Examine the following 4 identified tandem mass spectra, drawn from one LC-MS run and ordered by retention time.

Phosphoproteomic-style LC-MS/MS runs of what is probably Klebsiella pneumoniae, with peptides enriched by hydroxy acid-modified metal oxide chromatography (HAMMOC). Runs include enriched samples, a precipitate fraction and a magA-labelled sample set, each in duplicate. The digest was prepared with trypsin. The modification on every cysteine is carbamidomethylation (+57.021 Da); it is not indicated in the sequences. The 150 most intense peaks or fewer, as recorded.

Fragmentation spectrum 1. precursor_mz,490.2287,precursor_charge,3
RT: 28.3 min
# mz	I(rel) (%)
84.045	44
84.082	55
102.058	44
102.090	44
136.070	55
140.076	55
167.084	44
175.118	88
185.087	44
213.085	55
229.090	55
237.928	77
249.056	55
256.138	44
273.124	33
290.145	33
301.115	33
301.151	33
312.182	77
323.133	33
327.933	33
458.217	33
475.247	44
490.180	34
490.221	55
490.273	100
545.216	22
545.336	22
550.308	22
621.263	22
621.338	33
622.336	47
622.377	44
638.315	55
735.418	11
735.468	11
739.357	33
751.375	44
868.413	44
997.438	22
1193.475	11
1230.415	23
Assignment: ETQLEETYYHR
Match probability: 99%
Mods: none
Chemical formula: C64H93N17O23
Peaks accounted for: 84.045 immonium E-H2O, 102.058 a1, 175.118 y1, 213.085 b2-H2O, 312.182 y2, 458.217 y3-NH3, 475.247 y3, 638.315 y4, 739.357 y5, 868.413 y6, 997.438 y7

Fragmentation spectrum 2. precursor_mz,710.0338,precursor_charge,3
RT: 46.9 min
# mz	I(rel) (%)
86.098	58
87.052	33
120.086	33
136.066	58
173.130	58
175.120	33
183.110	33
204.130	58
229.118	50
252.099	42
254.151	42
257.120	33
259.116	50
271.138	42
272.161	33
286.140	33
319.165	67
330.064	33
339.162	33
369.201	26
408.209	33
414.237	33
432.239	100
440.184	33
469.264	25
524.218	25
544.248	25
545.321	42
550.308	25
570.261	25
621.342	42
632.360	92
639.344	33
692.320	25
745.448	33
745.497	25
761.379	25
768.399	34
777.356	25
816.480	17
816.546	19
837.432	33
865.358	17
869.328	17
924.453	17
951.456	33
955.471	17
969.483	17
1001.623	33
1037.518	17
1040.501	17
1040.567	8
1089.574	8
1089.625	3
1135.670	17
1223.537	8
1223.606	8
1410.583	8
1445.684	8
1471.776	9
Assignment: APTVGAAAESNASGQAISLLDGK
Match probability: 99%
Mods: none
Chemical formula: C89H150N26O34
Peaks accounted for: 86.098 immonium L/I, 204.130 y2, 229.118 int. LD, 254.151 int. AIS-H2O, 257.120 int. GQA, 271.138 int. GAAA, 272.161 int. AIS, 286.140 int. LDG, 319.165 y3, 369.201 b4, 408.209 b5-H2O, 414.237 y4-H2O, 432.239 y4, 545.321 y5, 550.308 b7-H2O, 621.342 b8-H2O, 632.360 y6, 639.344 b8, 745.448 y7, 768.399 b9, 816.480 y8, 837.432 b10-H2O, 951.456 b11-H2O, 969.483 b11, 1040.501 b12, 1471.776 y15-H2O

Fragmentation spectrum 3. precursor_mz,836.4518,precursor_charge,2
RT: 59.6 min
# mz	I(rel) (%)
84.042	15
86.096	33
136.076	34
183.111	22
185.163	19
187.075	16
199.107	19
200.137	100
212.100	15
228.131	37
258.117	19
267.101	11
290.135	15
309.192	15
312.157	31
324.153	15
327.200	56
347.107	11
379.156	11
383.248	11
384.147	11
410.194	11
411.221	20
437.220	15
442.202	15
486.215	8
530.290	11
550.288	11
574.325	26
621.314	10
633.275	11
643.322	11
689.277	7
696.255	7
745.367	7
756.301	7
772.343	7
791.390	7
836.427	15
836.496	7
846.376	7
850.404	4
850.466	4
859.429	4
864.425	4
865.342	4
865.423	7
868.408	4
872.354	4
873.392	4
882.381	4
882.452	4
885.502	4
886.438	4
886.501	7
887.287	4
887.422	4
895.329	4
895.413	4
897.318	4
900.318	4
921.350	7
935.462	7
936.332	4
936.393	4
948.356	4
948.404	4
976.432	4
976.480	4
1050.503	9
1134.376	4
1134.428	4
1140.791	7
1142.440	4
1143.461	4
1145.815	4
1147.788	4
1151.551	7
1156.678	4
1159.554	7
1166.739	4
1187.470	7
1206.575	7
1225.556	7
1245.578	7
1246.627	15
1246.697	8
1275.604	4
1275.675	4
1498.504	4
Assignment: NIVVPVDVFDAGLADK
Match probability: 90%
Mods: none
Chemical formula: C76H122N18O24
Peaks accounted for: 86.096 immonium L/I, 200.137 a2, 228.131 b2, 309.192 b3-H2O, 312.157 int. PVD, 327.200 b3, 410.194 y8-NH3²⁺, 411.221 int. VPVD, 574.325 y6, 935.462 y9, 1050.503 y10, 1246.627 y12

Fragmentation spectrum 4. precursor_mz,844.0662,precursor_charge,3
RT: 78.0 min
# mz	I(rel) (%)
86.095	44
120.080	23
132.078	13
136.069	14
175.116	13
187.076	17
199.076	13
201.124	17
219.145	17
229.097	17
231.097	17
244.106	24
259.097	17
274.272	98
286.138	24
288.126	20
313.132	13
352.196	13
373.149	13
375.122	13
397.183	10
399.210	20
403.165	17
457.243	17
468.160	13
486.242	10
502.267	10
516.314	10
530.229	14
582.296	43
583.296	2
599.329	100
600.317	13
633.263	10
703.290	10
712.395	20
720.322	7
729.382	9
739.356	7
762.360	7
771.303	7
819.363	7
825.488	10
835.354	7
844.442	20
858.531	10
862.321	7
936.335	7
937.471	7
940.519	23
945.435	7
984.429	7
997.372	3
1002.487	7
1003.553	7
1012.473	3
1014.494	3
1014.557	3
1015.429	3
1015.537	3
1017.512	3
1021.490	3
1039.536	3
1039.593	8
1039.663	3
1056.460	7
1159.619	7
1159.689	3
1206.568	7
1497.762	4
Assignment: GWSFFSEEMNEFVDLLPAQQR
Match probability: 90%
Mods: none
Chemical formula: C115H164N28O35S
Peaks accounted for: 86.095 immonium L/I, 120.080 immonium F, 175.116 y1, 244.106 b2, 286.138 y2-NH3, 313.132 b3-H2O, 502.267 y4, 582.296 y5-NH3, 583.296 y5-NH3 isotope, 599.329 y5, 712.395 y6, 825.488 y7, 940.519 y8, 1039.593 y9